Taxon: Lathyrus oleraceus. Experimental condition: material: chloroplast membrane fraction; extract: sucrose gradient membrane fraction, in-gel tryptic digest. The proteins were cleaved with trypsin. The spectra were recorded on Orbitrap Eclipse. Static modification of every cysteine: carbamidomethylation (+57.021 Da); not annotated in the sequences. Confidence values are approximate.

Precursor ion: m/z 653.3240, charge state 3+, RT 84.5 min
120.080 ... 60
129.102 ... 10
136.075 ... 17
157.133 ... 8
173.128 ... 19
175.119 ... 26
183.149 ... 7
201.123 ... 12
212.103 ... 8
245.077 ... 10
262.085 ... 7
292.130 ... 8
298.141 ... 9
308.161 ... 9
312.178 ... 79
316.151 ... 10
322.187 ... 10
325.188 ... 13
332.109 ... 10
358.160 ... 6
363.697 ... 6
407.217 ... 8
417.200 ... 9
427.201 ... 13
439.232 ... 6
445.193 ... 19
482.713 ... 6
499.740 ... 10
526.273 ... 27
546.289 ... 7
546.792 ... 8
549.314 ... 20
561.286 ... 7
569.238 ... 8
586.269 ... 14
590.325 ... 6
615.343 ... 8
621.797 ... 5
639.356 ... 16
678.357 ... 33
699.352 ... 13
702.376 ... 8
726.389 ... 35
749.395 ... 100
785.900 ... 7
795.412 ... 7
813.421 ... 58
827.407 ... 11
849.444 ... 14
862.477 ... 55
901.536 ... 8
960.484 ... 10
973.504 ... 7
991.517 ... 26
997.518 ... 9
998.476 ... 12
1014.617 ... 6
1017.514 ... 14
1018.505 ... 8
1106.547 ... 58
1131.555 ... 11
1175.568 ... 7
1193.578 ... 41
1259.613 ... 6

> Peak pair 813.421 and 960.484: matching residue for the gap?
Gap 147.063: phenylalanine (F), residue mass 147.068.

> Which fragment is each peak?
120.080 Imm-F; 173.128 SI-CO internal; 175.119 y1; 201.123 SI internal; 212.103 b2; 262.085 NM[Oxidation] internal; 292.130 GFS internal; 308.161 b3-NH3; 312.178 y2; 325.188 b3; 363.697 y6²⁺; 407.217 y7²⁺; 427.201 y3; 439.232 b4; 526.273 y4; 569.238 b5-NH3; 586.269 b5; 621.797 y11-NH3²⁺; 639.356 y5; 699.352 b6; 726.389 y6; 795.412 y7-H2O; 813.421 y7; 827.407 b7; 960.484 y8; 998.476 b9; 1017.514 y9; 1131.555 y10; 1259.613 y11

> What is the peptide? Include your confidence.
NPLNM[Oxidation]IQNGFSSIVDHR - 98%

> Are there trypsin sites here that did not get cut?
The peptide contains none.

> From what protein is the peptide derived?
Protein Ycf2 (ycf2, D5MAH4, Pisum sativum), residues 1574 to 1590 (other genes whose proteins hold it: 2).

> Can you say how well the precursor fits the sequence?
Computed m/z 653.3231, giving +1.3 ppm error.